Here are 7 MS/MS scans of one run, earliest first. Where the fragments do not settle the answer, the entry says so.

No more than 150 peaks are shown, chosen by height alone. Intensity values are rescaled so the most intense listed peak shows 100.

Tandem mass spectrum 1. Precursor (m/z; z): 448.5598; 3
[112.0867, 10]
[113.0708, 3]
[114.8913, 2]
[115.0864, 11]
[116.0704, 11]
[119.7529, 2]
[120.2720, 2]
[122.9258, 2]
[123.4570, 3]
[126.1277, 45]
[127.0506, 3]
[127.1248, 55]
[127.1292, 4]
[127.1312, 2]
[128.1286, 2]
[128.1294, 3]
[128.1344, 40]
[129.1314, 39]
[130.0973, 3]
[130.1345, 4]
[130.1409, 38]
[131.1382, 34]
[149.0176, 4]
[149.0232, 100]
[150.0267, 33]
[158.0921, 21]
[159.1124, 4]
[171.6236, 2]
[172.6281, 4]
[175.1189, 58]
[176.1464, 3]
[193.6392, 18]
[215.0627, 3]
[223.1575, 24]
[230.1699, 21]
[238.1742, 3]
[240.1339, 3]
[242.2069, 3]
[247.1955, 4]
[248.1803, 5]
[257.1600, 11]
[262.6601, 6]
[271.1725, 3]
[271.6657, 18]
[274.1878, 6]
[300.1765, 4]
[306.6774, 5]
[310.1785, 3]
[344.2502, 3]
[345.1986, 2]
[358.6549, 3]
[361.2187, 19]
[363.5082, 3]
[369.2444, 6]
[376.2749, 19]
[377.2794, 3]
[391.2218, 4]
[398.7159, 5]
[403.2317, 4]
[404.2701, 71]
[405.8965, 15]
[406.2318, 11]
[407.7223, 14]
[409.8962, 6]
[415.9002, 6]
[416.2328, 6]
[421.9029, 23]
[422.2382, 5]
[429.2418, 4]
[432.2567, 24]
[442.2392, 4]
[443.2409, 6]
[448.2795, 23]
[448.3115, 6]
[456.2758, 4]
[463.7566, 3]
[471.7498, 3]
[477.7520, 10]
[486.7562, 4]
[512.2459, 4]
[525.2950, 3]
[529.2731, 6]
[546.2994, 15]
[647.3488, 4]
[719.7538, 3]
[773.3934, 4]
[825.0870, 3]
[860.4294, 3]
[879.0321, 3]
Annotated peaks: y1 +R = 175.1189, y2 +V = 274.1878, y3 +S = 361.2187, y4 +A = 432.2567, y5 +N = 546.2994, y6 +T = 647.3488, b1++ +[+229.1629]-R = 193.6392, y1-NH3 = 158.0921, y2-NH3 = 257.1600, y5-NH3 = 529.2731, y8-H3PO4 = 773.3934, y9-H3PO4 = 860.4294, b2-NH3 = 456.2758, b3-H3PO4++ = 271.6657, b4-H3PO4++ = 300.1765, b6-H3PO4++ = 407.7223, b7-H3PO4++ = 443.2409, b8-H3PO4++ = 486.7562, p-H3PO4+++ = 415.9002, Imm-R-NH3 = 112.0867, whole tag = 230.1699, tag reporter = 126.1277, tag reporter = 127.1248, tag reporter = 127.1292, tag reporter = 127.1312, tag reporter = 128.1286, tag reporter = 128.1294, tag reporter = 128.1344, tag reporter = 129.1314, tag reporter = 130.1345, tag reporter = 130.1409, tag reporter = 131.1382, p-H3PO4+++ isotope = 416.2328
Proposed sequence: [+229.1629]-RSS[+79.9663]GTNASVR
Estimated confidence: strong
Next best: [+229.1629]-RS[+79.9663]SGTNASVR (very weak)
Calculated mass: 1342.6557 Da
Stretches of unproven order: S2-G4

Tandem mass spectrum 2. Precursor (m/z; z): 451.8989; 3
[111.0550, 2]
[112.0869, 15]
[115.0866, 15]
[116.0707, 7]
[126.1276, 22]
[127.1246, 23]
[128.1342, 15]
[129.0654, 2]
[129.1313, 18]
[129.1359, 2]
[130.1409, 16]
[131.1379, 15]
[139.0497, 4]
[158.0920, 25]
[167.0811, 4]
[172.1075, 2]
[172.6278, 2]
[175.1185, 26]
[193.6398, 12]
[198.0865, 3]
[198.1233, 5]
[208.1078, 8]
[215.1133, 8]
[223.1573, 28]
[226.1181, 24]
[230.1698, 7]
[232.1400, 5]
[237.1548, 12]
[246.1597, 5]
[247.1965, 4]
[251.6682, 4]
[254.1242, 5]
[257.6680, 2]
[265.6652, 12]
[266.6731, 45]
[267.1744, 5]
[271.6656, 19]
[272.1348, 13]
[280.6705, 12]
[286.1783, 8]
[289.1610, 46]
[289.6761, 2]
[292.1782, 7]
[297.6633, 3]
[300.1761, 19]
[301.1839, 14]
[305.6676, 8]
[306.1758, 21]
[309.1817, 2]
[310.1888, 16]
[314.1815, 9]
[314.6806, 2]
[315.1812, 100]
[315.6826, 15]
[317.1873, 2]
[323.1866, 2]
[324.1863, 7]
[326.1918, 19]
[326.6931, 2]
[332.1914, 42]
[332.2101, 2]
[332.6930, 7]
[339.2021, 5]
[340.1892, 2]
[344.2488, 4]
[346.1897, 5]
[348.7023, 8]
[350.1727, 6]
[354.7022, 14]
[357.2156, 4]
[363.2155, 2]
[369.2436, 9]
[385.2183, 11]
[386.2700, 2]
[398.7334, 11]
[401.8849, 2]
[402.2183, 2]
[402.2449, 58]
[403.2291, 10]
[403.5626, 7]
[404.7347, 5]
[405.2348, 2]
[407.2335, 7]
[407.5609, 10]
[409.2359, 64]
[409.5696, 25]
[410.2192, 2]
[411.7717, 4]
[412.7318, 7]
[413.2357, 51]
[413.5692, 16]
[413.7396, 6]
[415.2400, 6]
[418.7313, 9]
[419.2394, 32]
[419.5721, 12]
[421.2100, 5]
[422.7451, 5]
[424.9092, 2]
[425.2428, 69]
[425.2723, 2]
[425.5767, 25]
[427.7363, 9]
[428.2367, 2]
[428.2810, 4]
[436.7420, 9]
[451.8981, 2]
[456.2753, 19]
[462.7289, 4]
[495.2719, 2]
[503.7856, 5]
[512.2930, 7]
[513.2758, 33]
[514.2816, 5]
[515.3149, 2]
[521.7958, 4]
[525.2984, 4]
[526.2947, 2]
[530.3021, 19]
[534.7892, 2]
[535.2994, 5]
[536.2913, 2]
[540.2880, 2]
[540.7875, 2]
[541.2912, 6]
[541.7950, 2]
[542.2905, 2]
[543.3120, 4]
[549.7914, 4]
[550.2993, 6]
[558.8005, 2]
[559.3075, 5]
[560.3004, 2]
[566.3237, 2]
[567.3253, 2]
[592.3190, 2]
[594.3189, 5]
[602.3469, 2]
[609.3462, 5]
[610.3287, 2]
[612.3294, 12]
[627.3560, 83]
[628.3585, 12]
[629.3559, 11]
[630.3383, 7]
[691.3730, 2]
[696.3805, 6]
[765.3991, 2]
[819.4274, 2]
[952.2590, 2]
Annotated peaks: y1 +R = 175.1185, y2 +G = 232.1400, y3 +G = 289.1610, y4 +L = 402.2449, y5 +Q = 530.3021, y6 +P = 627.3560, y6++ = 314.1815, b1 +[+229.1629]-R = 386.2700, b1++ = 193.6398, b2++ +S = 237.1548, b3++ +S = 280.6705, y1-NH3 = 158.0920, y2-NH3 = 215.1133, y3-NH3 = 272.1348, y4-NH3 = 385.2183, y5-NH3 = 513.2758, y6-NH3 = 610.3287, y6-NH3++ = 305.6676, y7-H3PO4 = 696.3805, b2-NH3 = 456.2753, b3-NH3 = 543.3120, b3-H2O++ = 271.6656, b4-H3PO4++ = 315.1812, b6-H3PO4++ = 427.7363, p-H3PO4+++ = 419.2394, p+++ = 451.8981, internal-PQ-CO = 198.1233, internal-PQ = 226.1181, internal-PQL = 339.2021, Imm-R-NH3 = 112.0869, whole tag = 230.1698, tag reporter = 126.1276, tag reporter = 127.1246, tag reporter = 128.1342, tag reporter = 129.1313, tag reporter = 129.1359, tag reporter = 130.1409, tag reporter = 131.1379, y6++ isotope = 314.6806, b4-H3PO4++ isotope = 315.6826, p-H3PO4+++ isotope = 419.5721, b6-H3PO4++ isotope = 428.2367, y5-NH3 isotope = 514.2816, y6 isotope = 628.3585
Proposed sequence: [+229.1629]-RSSS[+79.9663]PQLGGR
Estimated confidence: strong
Next best: [+229.1629]-RSS[+79.9663]SPQLGGR (very weak)
Calculated mass: 1352.6765 Da
Stretches of unproven order: none

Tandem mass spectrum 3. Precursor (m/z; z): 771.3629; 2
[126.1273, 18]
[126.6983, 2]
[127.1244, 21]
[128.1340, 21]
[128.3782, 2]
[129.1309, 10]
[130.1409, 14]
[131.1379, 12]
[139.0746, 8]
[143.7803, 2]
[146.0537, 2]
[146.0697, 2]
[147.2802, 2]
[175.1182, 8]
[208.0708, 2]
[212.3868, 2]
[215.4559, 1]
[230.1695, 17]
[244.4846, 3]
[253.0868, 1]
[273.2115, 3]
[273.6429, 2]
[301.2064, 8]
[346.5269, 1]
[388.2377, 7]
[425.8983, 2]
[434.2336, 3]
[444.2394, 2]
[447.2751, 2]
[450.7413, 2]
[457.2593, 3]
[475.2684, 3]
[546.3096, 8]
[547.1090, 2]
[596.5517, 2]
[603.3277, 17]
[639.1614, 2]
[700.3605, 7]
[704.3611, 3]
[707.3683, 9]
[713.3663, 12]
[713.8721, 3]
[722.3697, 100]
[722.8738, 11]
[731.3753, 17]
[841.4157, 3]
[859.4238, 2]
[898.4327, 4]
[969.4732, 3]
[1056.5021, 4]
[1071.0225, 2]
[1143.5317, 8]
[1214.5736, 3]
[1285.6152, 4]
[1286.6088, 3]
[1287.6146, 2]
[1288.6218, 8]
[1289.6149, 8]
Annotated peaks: y1 +R = 175.1182, y4 +ATS = 434.2336, b1 +[+229.1629]-A = 301.2064, b2 +S = 388.2377, b3 +S = 475.2684, b4 +A = 546.3096, b5 +G = 603.3277, y9-H3PO4 = 841.4157, y10-H3PO4 = 898.4327, y11-H3PO4 = 969.4732, y12-H3PO4 = 1056.5021, y13-H3PO4 = 1143.5317, b3-H2O = 457.2593, a1 = 273.2115, a3 = 447.2751, p-H3PO4++ = 722.3697, whole tag = 230.1695, tag reporter = 126.1273, tag reporter = 127.1244, tag reporter = 128.1340, tag reporter = 129.1309, tag reporter = 130.1409, tag reporter = 131.1379, p-H3PO4++ isotope = 722.8738
Proposed sequence: [+229.1629]-ASSAGPPSGS[+79.9663]ATSR
Estimated confidence: weak
Next best: [+229.1629]-ASSAGPPS[+79.9663]GSATSR (weak)

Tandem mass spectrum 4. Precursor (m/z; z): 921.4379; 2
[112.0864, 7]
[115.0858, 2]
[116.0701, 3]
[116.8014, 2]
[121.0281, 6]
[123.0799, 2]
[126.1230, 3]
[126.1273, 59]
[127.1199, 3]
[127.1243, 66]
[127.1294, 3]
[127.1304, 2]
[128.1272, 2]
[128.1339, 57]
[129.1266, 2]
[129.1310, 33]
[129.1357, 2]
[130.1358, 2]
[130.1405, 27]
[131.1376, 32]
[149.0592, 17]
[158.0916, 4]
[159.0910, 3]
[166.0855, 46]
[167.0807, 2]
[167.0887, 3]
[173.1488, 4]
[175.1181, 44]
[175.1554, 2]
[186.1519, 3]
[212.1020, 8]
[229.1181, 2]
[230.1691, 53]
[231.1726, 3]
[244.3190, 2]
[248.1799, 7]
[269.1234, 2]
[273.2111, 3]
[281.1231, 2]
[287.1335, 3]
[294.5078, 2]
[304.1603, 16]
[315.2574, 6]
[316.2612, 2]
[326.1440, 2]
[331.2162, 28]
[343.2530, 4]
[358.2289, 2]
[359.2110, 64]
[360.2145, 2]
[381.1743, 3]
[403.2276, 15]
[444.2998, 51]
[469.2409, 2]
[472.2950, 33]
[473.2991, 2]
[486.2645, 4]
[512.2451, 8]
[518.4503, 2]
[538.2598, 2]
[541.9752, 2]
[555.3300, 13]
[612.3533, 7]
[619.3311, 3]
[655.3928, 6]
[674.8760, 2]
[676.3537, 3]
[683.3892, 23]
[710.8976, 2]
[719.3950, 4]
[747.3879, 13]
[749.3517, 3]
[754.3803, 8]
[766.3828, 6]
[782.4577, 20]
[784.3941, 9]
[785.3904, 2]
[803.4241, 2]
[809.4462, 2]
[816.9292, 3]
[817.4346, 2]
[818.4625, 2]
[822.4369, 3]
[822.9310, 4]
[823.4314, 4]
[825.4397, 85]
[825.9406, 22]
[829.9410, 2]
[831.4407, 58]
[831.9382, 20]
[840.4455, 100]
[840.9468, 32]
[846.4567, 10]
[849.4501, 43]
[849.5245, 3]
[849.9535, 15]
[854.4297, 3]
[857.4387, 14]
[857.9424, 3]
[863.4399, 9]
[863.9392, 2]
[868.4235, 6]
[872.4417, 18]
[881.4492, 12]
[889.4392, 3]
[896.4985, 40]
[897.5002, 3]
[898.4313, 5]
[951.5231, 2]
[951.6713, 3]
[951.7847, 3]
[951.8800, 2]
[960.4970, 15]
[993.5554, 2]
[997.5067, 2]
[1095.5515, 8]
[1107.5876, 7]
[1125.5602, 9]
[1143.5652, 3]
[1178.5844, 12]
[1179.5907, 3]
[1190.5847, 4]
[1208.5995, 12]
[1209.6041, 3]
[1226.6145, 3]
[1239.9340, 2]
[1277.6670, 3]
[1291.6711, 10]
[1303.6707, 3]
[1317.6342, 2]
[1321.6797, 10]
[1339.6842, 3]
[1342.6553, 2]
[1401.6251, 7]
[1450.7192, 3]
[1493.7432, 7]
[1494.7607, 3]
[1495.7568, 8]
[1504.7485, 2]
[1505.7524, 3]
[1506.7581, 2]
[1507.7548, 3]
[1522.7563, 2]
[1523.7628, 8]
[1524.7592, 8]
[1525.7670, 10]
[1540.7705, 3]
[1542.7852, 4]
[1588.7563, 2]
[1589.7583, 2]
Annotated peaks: y1 +R = 175.1181, y2 +E = 304.1603, y3 +V = 403.2276, b1 +[+229.1629]-E = 359.2110, b2 +I = 472.2950, b3 +M[+15.9949] = 619.3311, b4 +G = 676.3537, b5 +A = 747.3879, b6 +V = 846.4567, b7 +N = 960.4970, y1-NH3 = 158.0916, y2-NH3 = 287.1335, y4-H3PO4 = 486.2645, y7-H3PO4 = 784.3941, y8-H3PO4 = 898.4313, y9-H3PO4 = 997.5067, y11-H3PO4 = 1125.5602, b3-CH4SO = 555.3300, b4-CH4SO = 612.3533, b5-CH4SO = 683.3892, b6-CH4SO = 782.4577, b7-CH4SO = 896.4985, b8-CH4SO = 993.5554, b9-CH4SO = 1107.5876, a1 = 331.2162, a2 = 444.2998, a5 = 719.3950, a6 = 818.4625, p-H3PO4++ = 872.4417, p-CH4SO++ = 889.4392, internal-NPN = 326.1440, Imm-R-NH3 = 112.0864, whole tag = 230.1691, tag reporter = 126.1230, tag reporter = 126.1273, tag reporter = 127.1199, tag reporter = 127.1243, tag reporter = 127.1294, tag reporter = 127.1304, tag reporter = 128.1272, tag reporter = 128.1339, tag reporter = 129.1266, tag reporter = 129.1310, tag reporter = 129.1357, tag reporter = 130.1358, tag reporter = 130.1405, tag reporter = 131.1376, whole tag isotope = 231.1726, b1 isotope = 360.2145, b2 isotope = 473.2991, y7-H3PO4 isotope = 785.3904, b7-CH4SO isotope = 897.5002
Proposed sequence: [+229.1629]-EIM[+15.9949]GAVNPNST[+79.9663]VER
Estimated confidence: moderate
Next best: [+229.1629]-EIM[+15.9949]GAVNPNS[+79.9663]TVER (very weak)

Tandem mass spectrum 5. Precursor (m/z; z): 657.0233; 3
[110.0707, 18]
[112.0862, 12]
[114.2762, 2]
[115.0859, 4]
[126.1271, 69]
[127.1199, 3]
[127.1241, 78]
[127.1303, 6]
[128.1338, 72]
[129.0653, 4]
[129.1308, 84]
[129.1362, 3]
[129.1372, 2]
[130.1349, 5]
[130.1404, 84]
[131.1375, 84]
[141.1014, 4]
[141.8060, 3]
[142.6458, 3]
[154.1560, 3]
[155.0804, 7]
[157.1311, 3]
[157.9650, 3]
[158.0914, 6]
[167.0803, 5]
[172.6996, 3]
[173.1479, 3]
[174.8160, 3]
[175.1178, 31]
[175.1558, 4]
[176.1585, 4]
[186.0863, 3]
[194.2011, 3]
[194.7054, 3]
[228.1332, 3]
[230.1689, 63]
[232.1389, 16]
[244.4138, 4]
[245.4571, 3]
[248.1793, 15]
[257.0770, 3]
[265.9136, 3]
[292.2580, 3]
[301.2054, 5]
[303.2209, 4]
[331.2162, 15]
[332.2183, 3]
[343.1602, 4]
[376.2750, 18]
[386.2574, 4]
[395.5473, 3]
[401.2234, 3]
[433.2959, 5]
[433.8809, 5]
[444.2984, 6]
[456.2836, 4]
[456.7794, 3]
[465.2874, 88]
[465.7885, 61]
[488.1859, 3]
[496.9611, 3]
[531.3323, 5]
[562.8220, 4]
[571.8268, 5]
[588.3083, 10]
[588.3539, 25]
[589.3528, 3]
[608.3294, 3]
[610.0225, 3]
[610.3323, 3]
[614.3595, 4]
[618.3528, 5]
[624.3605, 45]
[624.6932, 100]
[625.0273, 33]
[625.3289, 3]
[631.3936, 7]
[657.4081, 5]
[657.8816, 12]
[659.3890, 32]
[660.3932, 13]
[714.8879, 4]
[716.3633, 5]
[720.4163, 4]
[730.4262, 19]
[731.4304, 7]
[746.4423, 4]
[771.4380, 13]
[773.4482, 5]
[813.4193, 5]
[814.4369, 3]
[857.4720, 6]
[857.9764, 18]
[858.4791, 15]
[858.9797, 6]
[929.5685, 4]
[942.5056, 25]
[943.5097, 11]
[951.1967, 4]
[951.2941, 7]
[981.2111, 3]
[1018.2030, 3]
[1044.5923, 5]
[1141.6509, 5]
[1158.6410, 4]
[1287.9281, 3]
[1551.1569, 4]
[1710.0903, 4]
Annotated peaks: y1 +R = 175.1178, y2 +G = 232.1389, b1 +[+229.1629]-T = 331.2162, b2 +L = 444.2984, b3 +S = 531.3323, b4 +G = 588.3539, b5 +A = 659.3890, b6 +A = 730.4262, b8 +PD = 942.5056, y1-NH3 = 158.0914, y7-H3PO4 = 929.5685, y7-H3PO4++ = 465.2874, y8-H3PO4 = 1044.5923, y9-H3PO4 = 1141.6509, b11-H3PO4++ = 720.4163, a1 = 303.2209, a5 = 631.3936, p-H3PO4+++ = 624.3605, internal-GA = 129.0653, Imm-R-NH3 = 112.0862, whole tag = 230.1689, tag reporter = 126.1271, tag reporter = 127.1199, tag reporter = 127.1241, tag reporter = 127.1303, tag reporter = 128.1338, tag reporter = 129.1308, tag reporter = 129.1362, tag reporter = 129.1372, tag reporter = 130.1349, tag reporter = 130.1404, tag reporter = 131.1375, b1 isotope = 332.2183, y7-H3PO4++ isotope = 465.7885, b4 isotope = 589.3528, p-H3PO4+++ isotope = 624.6932, p-H3PO4+++ 2nd isotope = 625.0273, b5 isotope = 660.3932, b6 isotope = 731.4304, b8 isotope = 943.5097
Proposed sequence: [+229.1629]-TLSGAAPDGK[+229.1629]T[+79.9663]LSGR
Estimated confidence: moderate
Next best: [+229.1629]-TLSGAAPDGK[+229.1629]TLS[+79.9663]GR (very weak)

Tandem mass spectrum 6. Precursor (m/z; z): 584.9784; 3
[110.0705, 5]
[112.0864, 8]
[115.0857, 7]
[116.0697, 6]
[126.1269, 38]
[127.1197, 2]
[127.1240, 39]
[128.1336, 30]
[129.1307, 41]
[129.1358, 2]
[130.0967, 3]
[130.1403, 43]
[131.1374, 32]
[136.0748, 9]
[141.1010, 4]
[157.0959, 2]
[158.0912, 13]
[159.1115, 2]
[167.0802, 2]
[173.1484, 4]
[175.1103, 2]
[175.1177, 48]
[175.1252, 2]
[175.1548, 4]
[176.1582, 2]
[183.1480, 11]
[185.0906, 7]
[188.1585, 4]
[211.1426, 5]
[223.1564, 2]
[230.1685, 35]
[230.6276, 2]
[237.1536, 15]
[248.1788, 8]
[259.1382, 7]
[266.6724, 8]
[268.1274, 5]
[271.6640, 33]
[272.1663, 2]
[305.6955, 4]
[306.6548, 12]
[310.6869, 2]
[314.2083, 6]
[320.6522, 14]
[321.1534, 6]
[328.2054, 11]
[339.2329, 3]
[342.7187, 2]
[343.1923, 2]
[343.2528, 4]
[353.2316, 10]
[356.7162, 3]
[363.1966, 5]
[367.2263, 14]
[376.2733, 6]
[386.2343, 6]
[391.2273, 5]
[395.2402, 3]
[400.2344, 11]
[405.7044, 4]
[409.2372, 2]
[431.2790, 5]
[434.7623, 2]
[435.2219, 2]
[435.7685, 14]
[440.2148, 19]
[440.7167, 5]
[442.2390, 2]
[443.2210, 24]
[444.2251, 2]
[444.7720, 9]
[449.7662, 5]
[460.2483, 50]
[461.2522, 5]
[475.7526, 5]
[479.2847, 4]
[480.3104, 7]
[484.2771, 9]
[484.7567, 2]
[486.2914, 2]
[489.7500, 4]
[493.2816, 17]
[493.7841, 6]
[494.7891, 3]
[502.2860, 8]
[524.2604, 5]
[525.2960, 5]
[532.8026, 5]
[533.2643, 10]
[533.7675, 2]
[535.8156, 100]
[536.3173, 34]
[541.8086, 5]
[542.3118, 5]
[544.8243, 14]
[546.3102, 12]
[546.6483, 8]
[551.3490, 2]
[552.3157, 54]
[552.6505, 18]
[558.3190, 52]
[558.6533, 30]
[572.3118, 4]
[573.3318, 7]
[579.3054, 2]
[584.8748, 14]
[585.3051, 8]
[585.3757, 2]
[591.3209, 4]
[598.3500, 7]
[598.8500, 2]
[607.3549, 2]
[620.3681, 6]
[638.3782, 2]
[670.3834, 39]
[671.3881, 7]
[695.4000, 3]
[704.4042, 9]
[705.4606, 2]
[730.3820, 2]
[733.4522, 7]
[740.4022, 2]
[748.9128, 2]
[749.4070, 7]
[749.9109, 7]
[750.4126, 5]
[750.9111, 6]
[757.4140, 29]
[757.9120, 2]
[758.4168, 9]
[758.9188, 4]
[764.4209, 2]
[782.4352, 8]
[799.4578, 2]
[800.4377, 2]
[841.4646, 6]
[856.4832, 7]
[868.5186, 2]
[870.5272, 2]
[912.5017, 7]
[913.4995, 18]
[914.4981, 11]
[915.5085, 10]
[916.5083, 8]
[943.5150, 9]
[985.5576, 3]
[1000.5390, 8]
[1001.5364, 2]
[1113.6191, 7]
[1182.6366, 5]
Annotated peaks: y1 +R = 175.1177, y3 +ST = 363.1966, y4 +P = 460.2483, y4++ = 230.6276, y5 +L = 573.3318, y6 +P = 670.3834, y7 +S = 757.4140, y8 +V = 856.4832, y9 +S = 943.5150, y10 +G = 1000.5390, y11 +L = 1113.6191, b2++ +[+229.1629]-SR = 237.1536, b3++ +S[+79.9663] = 320.6522, b5++ +LG = 405.7044, y1-NH3 = 158.0912, y2-NH3 = 259.1382, y4-H2O = 442.2390, y4-NH3 = 443.2210, y12-H3PO4 = 1182.6366, b3-H3PO4++ = 271.6640, b4-H3PO4++ = 328.2054, b5-H3PO4++ = 356.7162, b6-H3PO4 = 799.4578, b6-H3PO4++ = 400.2344, b6-H2O++ = 440.2148, b7-H3PO4++ = 449.7662, b7-H2O++ = 489.7500, b8-H3PO4 = 985.5576, b8-H3PO4++ = 493.2816, b8-H2O++ = 533.2643, b9-H3PO4++ = 541.8086, b10-H3PO4++ = 598.3500, p-H3PO4+++ = 552.3157, internal-SP-CO = 157.0959, internal-SP-H2O = 167.0802, internal-PL-CO = 183.1480, internal-SP = 185.0906, internal-PL = 211.1426, Imm-R-NH3 = 112.0864, whole tag = 230.1685, tag reporter = 126.1269, tag reporter = 127.1197, tag reporter = 127.1240, tag reporter = 128.1336, tag reporter = 129.1307, tag reporter = 129.1358, tag reporter = 130.1403, tag reporter = 131.1374, b3-H3PO4++ isotope = 272.1663, b3++ isotope = 321.1534, b6-H2O++ isotope = 440.7167, y4-NH3 isotope = 444.2251, y4 isotope = 461.2522, b8-H3PO4++ isotope = 493.7841, b8-H2O++ isotope = 533.7675, b9-H3PO4++ isotope = 542.3118, p-H3PO4+++ isotope = 552.6505, b10-H3PO4++ isotope = 598.8500, y6 isotope = 671.3881, y7 isotope = 758.4168, y10 isotope = 1001.5364
Proposed sequence: [+229.1629]-SRS[+79.9663]LGSVSPLPSTR
Estimated confidence: strong
Calculated mass: 1751.9134 Da
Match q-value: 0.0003
Stretches of unproven order: S1-R2, S12-T13

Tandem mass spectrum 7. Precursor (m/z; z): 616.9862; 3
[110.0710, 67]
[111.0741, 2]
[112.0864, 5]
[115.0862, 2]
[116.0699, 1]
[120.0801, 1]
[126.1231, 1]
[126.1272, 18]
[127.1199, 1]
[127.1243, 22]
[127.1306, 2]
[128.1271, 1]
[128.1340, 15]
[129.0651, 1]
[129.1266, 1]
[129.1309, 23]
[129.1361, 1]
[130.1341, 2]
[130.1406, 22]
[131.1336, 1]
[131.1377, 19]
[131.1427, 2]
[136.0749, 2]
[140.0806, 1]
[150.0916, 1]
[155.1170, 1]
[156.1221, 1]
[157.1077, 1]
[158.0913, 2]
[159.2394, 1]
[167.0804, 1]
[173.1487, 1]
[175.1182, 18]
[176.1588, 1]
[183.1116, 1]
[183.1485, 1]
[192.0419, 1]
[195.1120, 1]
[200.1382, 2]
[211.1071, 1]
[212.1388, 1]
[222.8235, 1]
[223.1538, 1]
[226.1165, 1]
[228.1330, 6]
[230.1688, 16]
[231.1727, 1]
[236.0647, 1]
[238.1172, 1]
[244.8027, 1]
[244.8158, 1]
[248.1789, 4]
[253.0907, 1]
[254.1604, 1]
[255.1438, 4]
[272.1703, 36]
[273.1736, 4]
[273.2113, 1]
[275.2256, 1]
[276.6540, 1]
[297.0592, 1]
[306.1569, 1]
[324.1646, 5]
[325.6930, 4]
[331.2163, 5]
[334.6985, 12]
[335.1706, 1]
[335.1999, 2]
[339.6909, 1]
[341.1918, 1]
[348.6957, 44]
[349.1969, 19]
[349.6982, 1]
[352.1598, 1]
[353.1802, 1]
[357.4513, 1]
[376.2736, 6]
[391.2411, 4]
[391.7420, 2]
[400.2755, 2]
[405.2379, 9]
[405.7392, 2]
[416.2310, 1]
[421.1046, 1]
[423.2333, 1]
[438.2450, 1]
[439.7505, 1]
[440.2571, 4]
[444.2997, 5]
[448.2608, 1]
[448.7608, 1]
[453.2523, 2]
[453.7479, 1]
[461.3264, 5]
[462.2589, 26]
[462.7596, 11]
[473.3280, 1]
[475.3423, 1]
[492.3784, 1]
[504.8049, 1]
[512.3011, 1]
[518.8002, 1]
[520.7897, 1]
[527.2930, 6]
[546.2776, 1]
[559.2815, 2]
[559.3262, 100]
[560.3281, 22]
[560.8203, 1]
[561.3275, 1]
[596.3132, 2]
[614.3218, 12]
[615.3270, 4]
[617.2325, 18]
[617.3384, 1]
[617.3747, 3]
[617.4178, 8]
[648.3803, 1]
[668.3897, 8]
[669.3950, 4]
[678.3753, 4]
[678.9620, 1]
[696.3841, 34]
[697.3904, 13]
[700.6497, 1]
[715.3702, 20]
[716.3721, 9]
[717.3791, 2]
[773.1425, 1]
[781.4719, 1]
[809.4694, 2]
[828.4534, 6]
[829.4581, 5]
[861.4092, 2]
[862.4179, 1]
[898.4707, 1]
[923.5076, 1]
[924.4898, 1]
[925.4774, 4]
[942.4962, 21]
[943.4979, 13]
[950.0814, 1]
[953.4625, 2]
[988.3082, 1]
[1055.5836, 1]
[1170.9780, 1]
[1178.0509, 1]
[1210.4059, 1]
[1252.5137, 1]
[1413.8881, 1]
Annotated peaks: y1 +R = 175.1182, y2 +P = 272.1703, b1 +[+229.1629]-T = 331.2163, b2 +L = 444.2997, b3 +D = 559.3262, b4 +H = 696.3841, b4++ = 348.6957, b5 +I = 809.4694, b5++ = 405.2379, b6 +N = 923.5076, b6++ = 462.2589, b7++ +L = 518.8002, y1-H2O = 157.1077, y1-NH3 = 158.0913, y2-H2O = 254.1604, y2-NH3 = 255.1438, y3-H3PO4 = 341.1918, y4-H3PO4 = 440.2571, y5-H3PO4 = 527.2930, y6-H3PO4 = 614.3218, y7-H3PO4 = 715.3702, y8-H3PO4 = 828.4534, y9-H3PO4 = 942.4962, y10-H3PO4 = 1055.5836, b4-H2O = 678.3753, b4-H2O++ = 339.6909, b6-H2O++ = 453.2523, b6-NH3++ = 453.7479, a4 = 668.3897, a5 = 781.4719, internal-IN-CO = 200.1382, internal-IN = 228.1330, internal-DH = 253.0907, Imm-H = 110.0710, Imm-R-NH3 = 112.0864, whole tag = 230.1688, tag reporter = 126.1231, tag reporter = 126.1272, tag reporter = 127.1199, tag reporter = 127.1243, tag reporter = 127.1306, tag reporter = 128.1271, tag reporter = 128.1340, tag reporter = 129.1266, tag reporter = 129.1309, tag reporter = 129.1361, tag reporter = 130.1341, tag reporter = 130.1406, tag reporter = 131.1336, tag reporter = 131.1377, tag reporter = 131.1427, Imm-H isotope = 111.0741, whole tag isotope = 231.1727, y2 isotope = 273.1736, b4++ isotope = 349.1969, b4++ 2nd isotope = 349.6982, b5++ isotope = 405.7392, b6++ isotope = 462.7596, b3 isotope = 560.3281, b3 2nd isotope = 561.3275, y6-H3PO4 isotope = 615.3270, a4 isotope = 669.3950, b4 isotope = 697.3904, y7-H3PO4 isotope = 716.3721, y7-H3PO4 2nd isotope = 717.3791, y8-H3PO4 isotope = 829.4581, y9-H3PO4 isotope = 943.4979
Proposed sequence: [+229.1629]-TLDHINLTSSVS[+79.9663]PR
Estimated confidence: very strong
Calculated mass: 1847.9345 Da
Stretches of unproven order: T8-S12

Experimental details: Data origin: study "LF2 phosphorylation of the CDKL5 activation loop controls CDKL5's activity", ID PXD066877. Organism(s): Chlamydomonas reinhardtii. Sample conditions: method: TMT 6-plex, Q Exactive Plus. The proteins were cleaved with trypsin. Fragmentation method: HCD.